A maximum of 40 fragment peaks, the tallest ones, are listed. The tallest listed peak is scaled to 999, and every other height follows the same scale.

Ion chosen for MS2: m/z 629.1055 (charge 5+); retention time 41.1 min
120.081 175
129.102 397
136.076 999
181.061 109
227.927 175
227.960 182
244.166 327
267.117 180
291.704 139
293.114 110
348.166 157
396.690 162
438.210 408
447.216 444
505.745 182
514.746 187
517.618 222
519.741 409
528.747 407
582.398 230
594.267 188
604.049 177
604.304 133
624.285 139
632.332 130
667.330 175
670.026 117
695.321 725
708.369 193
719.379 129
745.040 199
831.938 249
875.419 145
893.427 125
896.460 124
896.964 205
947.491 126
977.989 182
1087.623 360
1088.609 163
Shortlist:
1) SHRDAGAPTYMYEFQYHPSFSSPLKPK	probable, 90%
PTMs: none
Formula: C144H205N37O41S
Calculated mass: 3140.4814 Da
Precursor mass error: +3.1 ppm
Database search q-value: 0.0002
Residues the ladder does not order: S1-G6, F14-H17, P18-S22, P23-K25, P26-K27
Assignments:
120.081  F immonium
129.102  y1-H2O+
136.076  Y immonium
244.166  y2+
291.704  y5++
293.114  int(YE)
348.166  b7++
396.690  b8++
438.210  b9-H2O++
447.216  b9++
519.741  b10-H2O++
528.747  b10++
582.398  y5+
594.267  b11++
624.285  b6+
667.330  a7+
695.321  b7+
831.938  y14++
875.419  b9-H2O+
893.427  b9+
896.460  y15++
896.964  y15++ 13C
977.989  y16++
1087.623  y10+

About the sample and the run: Organisms in this study: Mus musculus and Heterocephalus glaber. Experimental condition: extract: in-gel tryptic digest. Digest: trypsin. MS2 spectra: HCD, acquired on Orbitrap Exploris 480.